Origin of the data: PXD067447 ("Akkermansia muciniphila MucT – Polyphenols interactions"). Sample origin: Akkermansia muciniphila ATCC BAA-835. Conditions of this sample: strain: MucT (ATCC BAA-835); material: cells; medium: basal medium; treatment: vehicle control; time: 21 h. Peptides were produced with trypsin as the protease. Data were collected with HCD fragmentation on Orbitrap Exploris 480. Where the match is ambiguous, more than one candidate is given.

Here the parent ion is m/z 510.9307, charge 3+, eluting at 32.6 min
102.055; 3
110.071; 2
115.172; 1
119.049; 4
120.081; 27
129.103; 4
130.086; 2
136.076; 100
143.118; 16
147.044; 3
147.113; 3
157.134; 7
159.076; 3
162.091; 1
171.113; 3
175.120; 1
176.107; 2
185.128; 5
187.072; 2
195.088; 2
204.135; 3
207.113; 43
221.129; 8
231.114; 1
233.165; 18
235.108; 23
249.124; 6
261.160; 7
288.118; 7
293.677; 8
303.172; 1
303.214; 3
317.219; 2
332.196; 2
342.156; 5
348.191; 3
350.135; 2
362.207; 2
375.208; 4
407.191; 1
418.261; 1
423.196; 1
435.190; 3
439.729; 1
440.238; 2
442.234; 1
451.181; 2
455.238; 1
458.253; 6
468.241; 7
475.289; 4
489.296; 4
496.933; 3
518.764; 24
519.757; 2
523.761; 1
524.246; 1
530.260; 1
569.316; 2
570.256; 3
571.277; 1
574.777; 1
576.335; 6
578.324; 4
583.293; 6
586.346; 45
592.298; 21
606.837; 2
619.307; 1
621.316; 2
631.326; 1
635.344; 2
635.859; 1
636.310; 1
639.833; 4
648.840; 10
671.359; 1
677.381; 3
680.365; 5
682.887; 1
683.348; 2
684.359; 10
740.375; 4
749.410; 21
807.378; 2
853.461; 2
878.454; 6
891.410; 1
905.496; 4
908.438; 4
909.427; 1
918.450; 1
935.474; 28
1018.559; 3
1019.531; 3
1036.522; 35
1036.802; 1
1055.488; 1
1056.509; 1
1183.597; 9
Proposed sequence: YALFTGEYPWRK (99%)
Modified residues: none | Molecular formula: C75H103N17O18 | Calculated mass: 1529.7667 Da | Precursor mass error: +2.3 ppm | Backbone bonds with an ion: 11 of 11 | Protein's organism: Akkermansia muciniphila | Measured neutral mass: 1529.770 Da | Residues whose order the peaks leave open: none
Ion assignments:
- y(1)+, 147.113
- y(2)+, 303.214
- y(3)+, 489.296
- y(4)+, 586.346
- y(4)++, 293.677
- y(5)+, 749.410
- y(5)++, 375.208
- y(6)+, 878.454
- y(6)++, 439.729
- y(7)+, 935.474
- y(7)++, 468.241
- y(8)+, 1036.522
- y(8)++, 518.764
- y(9)+, 1183.597
- y(9)++, 592.298
- y(10)++, 648.840
- y(11)++, 684.359
- b(2)+, 235.108
- b(3)+, 348.191
- y(1)-H2O+, 129.103
- y(1)-NH3+, 130.086
- y(4)-NH3+, 569.316
- y(7)-NH3+, 918.450
- y(9)-H2O++, 583.293
- y(10)-H2O++, 639.833
- a(2)+, 207.113
- internal AL-CO, 157.134
- internal TG, 159.076
- internal AL, 185.128
- internal GE, 187.072
- internal FT-CO, 221.129
- internal FT-H2O, 231.114
- internal LF-CO, 233.165
- internal FT, 249.124
- internal LF, 261.160
- internal TGE, 288.118
- internal ALF, 332.196
- internal GEY, 350.135
- internal LFT, 362.207
- internal FTGE, 435.190
- internal PWR, 440.238
- internal TGEY, 451.181
- Imm-E, 102.055
- Imm-F, 120.081
- Imm-Y, 136.076
Likely also present: GLFGHIDITTGTLGK (3+), giving b(2)+ 171.113, y(2)+ 204.135, y(3)+ 317.219, y(5)+ 475.289, y(6)+ 576.335, y(7)+ 677.381, b(7)+ 740.375, b(8)+ 853.461, y(9)+ 905.496